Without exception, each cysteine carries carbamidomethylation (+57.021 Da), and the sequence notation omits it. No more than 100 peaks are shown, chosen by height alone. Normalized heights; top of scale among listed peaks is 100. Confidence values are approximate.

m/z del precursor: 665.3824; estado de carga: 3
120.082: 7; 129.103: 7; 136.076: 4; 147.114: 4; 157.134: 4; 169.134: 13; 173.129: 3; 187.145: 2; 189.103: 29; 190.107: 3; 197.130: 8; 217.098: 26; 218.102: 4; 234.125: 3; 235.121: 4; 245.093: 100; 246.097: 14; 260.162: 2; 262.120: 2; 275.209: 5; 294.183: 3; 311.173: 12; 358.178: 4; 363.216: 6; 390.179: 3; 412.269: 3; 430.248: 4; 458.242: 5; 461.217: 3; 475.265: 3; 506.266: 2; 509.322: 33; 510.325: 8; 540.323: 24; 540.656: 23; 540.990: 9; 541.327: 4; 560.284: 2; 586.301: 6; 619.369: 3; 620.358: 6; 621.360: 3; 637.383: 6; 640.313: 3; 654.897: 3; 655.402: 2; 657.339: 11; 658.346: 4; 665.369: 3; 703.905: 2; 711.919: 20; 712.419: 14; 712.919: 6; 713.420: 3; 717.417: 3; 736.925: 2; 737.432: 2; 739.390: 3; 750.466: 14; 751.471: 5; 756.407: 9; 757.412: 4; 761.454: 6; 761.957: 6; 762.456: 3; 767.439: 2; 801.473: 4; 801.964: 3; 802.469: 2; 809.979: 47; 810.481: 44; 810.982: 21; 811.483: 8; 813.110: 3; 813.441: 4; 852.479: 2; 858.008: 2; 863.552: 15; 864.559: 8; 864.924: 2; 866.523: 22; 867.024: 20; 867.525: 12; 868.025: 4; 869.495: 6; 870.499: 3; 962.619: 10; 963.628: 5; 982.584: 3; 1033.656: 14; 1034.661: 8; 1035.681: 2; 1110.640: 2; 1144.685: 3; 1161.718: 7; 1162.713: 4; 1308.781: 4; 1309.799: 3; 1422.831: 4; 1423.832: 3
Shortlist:
1) [+42.0106]-YGLPVNFQAVLLQPHKK [near certain, 99%]
Molecular formula: C95H148N24O23
Calculated mass: 1993.1149 Da
Intensity explained: 81%
Source protein: V-type proton ATPase subunit C 2 (ATP6V1C2, Q8NEY4)
Measured neutral mass: 1993.125 Da
Interpreted peaks: 245.093 [b2-H2O], 809.979 [y14²⁺], 810.481 [y14²⁺ isotope], 509.322 [y4], 540.323 [y14³⁺], 540.656 [y14³⁺ isotope], 866.523 [y15²⁺], 810.982 [y14²⁺ 2nd isotope], 711.919 [y12²⁺], 867.024 [y15²⁺ isotope], 863.552 [y7], 712.419 [y12²⁺ isotope], 1033.656 [y9], 750.466 [y6], 246.097 [b2-H2O isotope], 169.134 [int(PV-CO)], 311.173 [int(PVN)], 867.525 [y15²⁺ 2nd isotope], 657.339 [int(PVNFQA)], 962.619 [y8], 540.990 [y14³⁺ 2nd isotope], 1034.661 [y9 isotope], 864.559 [y7 isotope], 510.325 [y4 isotope], 197.130 [int(PV)], 811.483 [y14²⁺ 3rd isotope], 1161.718 [y10], 129.103 [y1-H2O], 120.082 [immonium F], 586.301 [int(PVNFQ)], 620.358 [y5-NH3], 712.919 [y12²⁺ 2nd isotope], 637.383 [y5], 761.454 [y13²⁺], 761.957 [y13²⁺ isotope], 363.216 [int(PHK)], 963.628 [y8 isotope], 275.209 [y2], 458.242 [int(PVNF)], 751.471 [y6 isotope], 147.114 [y1], 541.327 [y14³⁺ 3rd isotope], 136.076 [immonium Y], 1162.713 [y10 isotope], 1422.831 [y12], 658.346 [int(PVNFQA) isotope], 235.121 [int(PH)], 801.473 [y14-NH3²⁺], 358.178 [b3-H2O], 868.025 [y15²⁺ 3rd isotope], 1308.781 [y11], 412.269 [y3], 390.179 [int(NFQ)], 461.217 [int(NFQA)], 762.456 [y13²⁺ 2nd isotope], 1423.832 [y12 isotope], 654.897 [y11²⁺], 621.360 [y5-NH3 isotope], 713.420 [y12²⁺ 3rd isotope], 1144.685 [y10-NH3], 234.125 [int(NF-CO)], 655.402 [y11²⁺ isotope], 858.008 [y15-NH3²⁺], 262.120 [int(NF)]

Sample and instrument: Sample origin: Homo sapiens. Proteins were subjected to digestion with trypsin. The fragments were produced by HCD.